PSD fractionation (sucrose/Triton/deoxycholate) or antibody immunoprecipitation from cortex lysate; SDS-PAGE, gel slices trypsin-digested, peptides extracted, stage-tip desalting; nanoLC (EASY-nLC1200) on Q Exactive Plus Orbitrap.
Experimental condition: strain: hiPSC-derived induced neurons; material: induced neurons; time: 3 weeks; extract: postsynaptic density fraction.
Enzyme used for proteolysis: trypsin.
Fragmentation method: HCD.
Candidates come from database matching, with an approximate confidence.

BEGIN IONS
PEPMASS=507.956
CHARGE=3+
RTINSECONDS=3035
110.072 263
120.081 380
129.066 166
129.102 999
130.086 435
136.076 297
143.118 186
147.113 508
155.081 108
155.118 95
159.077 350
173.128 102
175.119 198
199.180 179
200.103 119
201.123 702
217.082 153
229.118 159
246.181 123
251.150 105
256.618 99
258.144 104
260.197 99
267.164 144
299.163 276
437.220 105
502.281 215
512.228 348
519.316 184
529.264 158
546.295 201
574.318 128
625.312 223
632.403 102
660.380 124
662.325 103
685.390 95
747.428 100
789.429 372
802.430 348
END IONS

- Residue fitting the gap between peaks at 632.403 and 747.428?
  Observed 115.025, residue mass 115.027, matched to aspartate (D).

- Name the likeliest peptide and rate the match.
  (+26.02)-KDYLKTDISTALK - 85%

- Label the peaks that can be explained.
  129.102 [y1-H2O], 147.113 [y1], 130.086 [y1-NH3], 136.076 [imm. Y], 502.281 [b8 2+], 546.295 [b4], 519.316 [y5], 529.264 [b4-NH3], 437.220 [b7-NH3 2+], 632.403 [y6], 747.428 [y7], 260.197 [y2], 155.118 [b1]

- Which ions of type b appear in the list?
  b1, b4 and b8.

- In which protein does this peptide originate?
  Neurofilament medium polypeptide (NEFM, P07197, Homo sapiens), residues 259 to 271; the same sequence is also encoded elsewhere (other genes: 1).

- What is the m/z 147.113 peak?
  The ion at m/z 147.113 is y1, corresponding to the last residue (K), charge 1+.

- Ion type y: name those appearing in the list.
  y1, y2, y5, y6 and y7.